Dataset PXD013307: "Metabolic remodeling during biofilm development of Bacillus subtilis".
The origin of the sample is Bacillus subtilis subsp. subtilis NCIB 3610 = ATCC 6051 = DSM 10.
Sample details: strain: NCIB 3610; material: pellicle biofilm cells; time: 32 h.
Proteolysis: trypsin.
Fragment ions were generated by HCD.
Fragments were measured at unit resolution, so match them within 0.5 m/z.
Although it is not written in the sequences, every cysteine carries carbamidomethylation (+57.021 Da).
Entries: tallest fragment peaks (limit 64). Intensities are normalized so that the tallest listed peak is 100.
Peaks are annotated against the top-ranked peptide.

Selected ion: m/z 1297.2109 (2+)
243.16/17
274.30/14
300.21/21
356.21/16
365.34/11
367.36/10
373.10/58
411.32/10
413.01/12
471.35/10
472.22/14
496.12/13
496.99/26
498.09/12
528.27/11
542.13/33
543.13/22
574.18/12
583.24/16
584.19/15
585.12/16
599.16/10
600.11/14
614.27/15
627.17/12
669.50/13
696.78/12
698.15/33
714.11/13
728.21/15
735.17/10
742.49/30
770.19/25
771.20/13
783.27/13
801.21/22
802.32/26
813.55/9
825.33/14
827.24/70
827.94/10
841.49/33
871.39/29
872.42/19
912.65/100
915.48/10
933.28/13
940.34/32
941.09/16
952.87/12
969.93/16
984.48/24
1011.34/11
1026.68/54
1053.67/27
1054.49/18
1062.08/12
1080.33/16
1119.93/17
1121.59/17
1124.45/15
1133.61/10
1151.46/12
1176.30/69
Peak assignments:
m/z 274.30: y2
m/z 373.10: y3
m/z 472.22: y4
m/z 614.27: y6
m/z 742.49: y7
m/z 871.39: y8
m/z 984.48: y9
m/z 1121.59: y10
m/z 827.24: y15^2
m/z 912.65: y17^2
m/z 969.93: y18^2
m/z 1026.68: y19^2
m/z 1176.30: y22^2
m/z 243.16: b2
m/z 356.21: b3
m/z 413.01: b4
m/z 542.13: b5
m/z 770.19: b7
m/z 841.49: b8
m/z 940.34: b9
m/z 1053.67: b10
m/z 1124.45: b11
m/z 771.20: b7+i
m/z 872.42: y8+i
m/z 1054.49: b10+i
Best match: IELGEIDAVLANHPHIEQAAVVVR (prob. 0.99)
Mods: none
Calculated mass: 2592.4024 Da
Intensity explained: 58%
Bonds covered: 18 of 23
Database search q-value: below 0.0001
Protein: Dimodular nonribosomal peptide synthase (dhbF, P45745)
Location: 865-888
Protein's organism: Bacillus subtilis